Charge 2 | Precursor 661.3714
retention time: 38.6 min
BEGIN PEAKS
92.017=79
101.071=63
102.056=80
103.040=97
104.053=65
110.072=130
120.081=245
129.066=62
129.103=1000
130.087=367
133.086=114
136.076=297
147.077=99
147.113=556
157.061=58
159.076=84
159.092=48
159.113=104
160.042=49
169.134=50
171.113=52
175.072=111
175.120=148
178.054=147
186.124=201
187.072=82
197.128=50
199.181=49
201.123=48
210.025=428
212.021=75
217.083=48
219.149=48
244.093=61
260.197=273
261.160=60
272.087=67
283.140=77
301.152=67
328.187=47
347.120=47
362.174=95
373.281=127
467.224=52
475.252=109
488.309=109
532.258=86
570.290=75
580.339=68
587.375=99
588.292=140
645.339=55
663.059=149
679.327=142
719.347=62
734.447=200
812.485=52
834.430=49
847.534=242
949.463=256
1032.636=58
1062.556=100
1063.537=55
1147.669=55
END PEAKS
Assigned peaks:
120.08  imm. F
129.10  y1-18
130.09  y1-17
147.08  a2
147.11  y1
157.06  b2-18
175.07  b2
186.12  GK internal
260.20  y2
261.16  LF internal
272.09  b3-18
301.15  DGK internal
328.19  VDI internal
347.12  b4
362.17  FVD internal
373.28  y3
475.25  LFVD internal
488.31  y4
570.29  b6-18
587.38  y5
588.29  b6
734.45  y6
834.43  b8
847.53  y7
949.46  b9
1032.64  y9
1062.56  b10
1147.67  y10
Call: SSDGKLFVDILK
Posterior probability: 0.99
Formula: C60H100N14O19 | Cleavages seen: 10 of 11 | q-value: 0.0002 | Observed mass: 1320.728 Da

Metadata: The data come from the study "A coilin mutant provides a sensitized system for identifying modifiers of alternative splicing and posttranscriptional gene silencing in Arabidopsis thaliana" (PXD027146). Organism(s): Arabidopsis thaliana. The sample: strain: Col-0; material: seedlings; time: 2 weeks old. The digesting enzyme was trypsin. Spectra were acquired by HCD fragmentation; the instrument was Q Exactive.